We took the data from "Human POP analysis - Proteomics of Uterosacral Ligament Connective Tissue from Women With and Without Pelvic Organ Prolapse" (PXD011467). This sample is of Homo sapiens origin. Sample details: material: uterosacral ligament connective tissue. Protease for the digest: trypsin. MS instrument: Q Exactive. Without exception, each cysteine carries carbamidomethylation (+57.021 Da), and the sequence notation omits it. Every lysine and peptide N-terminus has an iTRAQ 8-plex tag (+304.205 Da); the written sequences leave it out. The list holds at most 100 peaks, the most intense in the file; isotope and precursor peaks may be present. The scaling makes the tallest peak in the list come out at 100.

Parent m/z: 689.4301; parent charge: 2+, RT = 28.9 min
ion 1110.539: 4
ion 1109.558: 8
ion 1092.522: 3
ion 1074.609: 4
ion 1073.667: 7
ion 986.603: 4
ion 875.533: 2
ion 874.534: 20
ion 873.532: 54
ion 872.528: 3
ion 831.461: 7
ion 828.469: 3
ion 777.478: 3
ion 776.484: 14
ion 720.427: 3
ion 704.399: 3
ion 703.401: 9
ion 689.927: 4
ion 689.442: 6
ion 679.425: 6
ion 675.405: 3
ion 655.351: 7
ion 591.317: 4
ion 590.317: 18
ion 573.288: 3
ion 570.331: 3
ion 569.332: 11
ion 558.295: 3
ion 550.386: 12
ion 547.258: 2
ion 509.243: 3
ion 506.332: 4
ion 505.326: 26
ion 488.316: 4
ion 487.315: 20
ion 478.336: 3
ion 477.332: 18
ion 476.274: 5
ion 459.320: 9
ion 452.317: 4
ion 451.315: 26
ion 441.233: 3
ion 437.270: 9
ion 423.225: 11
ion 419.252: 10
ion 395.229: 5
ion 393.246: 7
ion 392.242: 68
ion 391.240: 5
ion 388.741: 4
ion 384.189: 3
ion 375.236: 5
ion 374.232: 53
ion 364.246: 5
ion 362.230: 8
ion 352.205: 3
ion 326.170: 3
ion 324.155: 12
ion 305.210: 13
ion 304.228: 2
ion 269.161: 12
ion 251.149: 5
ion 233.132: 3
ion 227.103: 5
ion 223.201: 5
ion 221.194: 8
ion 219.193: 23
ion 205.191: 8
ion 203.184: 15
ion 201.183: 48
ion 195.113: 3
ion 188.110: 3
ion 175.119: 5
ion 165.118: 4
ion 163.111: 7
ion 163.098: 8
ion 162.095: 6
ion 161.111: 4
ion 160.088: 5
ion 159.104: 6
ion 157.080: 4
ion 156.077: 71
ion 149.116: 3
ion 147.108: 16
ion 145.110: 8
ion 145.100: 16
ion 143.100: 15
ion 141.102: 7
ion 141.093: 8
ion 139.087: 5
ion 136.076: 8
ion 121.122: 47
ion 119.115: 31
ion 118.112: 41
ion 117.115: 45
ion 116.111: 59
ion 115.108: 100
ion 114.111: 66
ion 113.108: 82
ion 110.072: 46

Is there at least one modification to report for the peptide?
None to report.

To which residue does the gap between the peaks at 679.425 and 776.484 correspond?
The residue mass of proline (P) is 97.053, which matches the gap of 97.059.

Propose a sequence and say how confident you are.
SIPPEVK
Probability: 99%
Alternative assignments: none close

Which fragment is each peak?
113.108 is tag reporter | 114.111 is tag reporter | 115.108 is tag reporter | 116.111 is tag reporter | 117.115 is tag reporter | 118.112 is tag reporter | 119.115 is tag reporter | 121.122 is tag reporter | 305.210 is whole tag | 324.155 is int PPE | 326.170 is int PEV | 364.246 is a1 | 388.741 is y4++ | 392.242 is b1 | 393.246 is b1 13C | 423.225 is int PPEV | 437.270 is y5++ | 451.315 is y1 | 452.317 is y1 13C | 477.332 is a2 | 478.336 is a2 13C | 487.315 is b2-H2O | 488.316 is b2-H2O 13C | 505.326 is b2 | 506.332 is b2 13C | 550.386 is y2 | 679.425 is y3 | 776.484 is y4 | 828.469 is b5 | 873.532 is y5 | 874.534 is y5 13C | 875.533 is y5 13C2 | 986.603 is y6

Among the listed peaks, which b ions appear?
b1, b2 and b5.

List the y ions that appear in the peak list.
y1, y2, y3, y4, y5 and y6.

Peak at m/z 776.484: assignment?
At m/z 776.484: y4, corresponding to the last 4 residues (PEVK), charge 1+.

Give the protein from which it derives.
Alpha-1-antitrypsin (SERPINA1, P01009), residues 383 to 389; the same sequence is also encoded elsewhere (other genes: 1).